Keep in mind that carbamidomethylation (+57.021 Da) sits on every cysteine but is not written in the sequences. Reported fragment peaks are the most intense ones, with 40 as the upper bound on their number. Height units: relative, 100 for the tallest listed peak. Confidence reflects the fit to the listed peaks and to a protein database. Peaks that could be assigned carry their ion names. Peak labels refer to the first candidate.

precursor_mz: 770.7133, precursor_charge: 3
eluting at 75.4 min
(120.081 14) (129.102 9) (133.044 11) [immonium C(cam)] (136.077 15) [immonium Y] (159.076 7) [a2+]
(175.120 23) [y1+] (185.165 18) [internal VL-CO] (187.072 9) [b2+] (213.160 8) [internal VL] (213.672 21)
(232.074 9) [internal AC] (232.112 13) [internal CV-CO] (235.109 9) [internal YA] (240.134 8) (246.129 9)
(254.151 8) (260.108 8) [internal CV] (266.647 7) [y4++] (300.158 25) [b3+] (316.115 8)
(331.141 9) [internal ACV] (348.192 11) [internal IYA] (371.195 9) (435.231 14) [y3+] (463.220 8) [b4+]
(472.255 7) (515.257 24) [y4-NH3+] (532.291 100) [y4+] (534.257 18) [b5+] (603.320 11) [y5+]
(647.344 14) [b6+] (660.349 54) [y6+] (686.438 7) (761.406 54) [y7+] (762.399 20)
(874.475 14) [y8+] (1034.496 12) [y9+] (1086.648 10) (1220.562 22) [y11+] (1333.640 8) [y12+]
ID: ADIYALACVLGECLTGAPPYR, probability 99%
Modified residues: only the fixed ones
Mass error: -0.2 ppm
Backbone bonds with an ion: 15 of 20
Source protein: Serine/threonine-protein kinase PknD (pknD, P9WI79)
Organism: Mycobacterium tuberculosis

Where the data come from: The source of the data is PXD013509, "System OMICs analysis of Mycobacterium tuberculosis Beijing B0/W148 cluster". The sample was taken from Mycobacterium tuberculosis. The sample: material: cells; medium: Middlebrook 7H9 with OADC; extract: whole-cell lysate, in-gel trypsin digest. Digestion of the proteins employed trypsin. What were the spectra measured on? Q Exactive.